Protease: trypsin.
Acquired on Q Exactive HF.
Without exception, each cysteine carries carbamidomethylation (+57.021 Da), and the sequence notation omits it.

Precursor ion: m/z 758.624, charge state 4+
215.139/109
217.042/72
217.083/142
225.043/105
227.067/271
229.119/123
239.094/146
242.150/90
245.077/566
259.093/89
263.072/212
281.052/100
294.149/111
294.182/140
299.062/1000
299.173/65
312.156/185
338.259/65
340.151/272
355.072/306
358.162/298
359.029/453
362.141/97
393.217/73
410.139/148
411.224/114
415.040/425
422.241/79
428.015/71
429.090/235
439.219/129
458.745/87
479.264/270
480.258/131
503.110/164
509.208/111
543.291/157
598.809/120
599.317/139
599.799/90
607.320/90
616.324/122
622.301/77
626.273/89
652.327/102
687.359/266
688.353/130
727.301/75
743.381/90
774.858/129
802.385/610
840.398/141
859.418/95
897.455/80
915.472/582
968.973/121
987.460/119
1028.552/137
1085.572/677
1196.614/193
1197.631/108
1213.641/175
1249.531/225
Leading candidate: EDLVDMFIVHTM(+15.99)EEIQGLIDAHGQFK
Estimated confidence: 45%
Alternatives: EDLVDM(+15.99)FIVHTMEEIQGLIDAHGQFK (45%)
The fragments leave the site open.
Observed mass: 3030.467 Da
Explained peaks (first sequence): 217.08 -> a2 | 227.07 -> b2-H2O | 229.12 -> int DL | 242.15 -> int IQ | 245.08 -> b2 | 259.09 -> int EE | 294.18 -> y2 | 299.17 -> int IQG | 340.15 -> b3-H2O | 358.16 -> b3 | 422.24 -> y3 | 439.22 -> b4-H2O | 479.26 -> y4 | 543.29 -> y10^2 | 598.81 -> y11-NH3^2 | 607.32 -> y11^2 | 616.32 -> y5 | 687.36 -> y6 | 802.39 -> y7 | 897.46 -> y8-H2O | 915.47 -> y8 | 1028.55 -> y9 | 1085.57 -> y10 | 1196.61 -> y11-NH3 | 1213.64 -> y11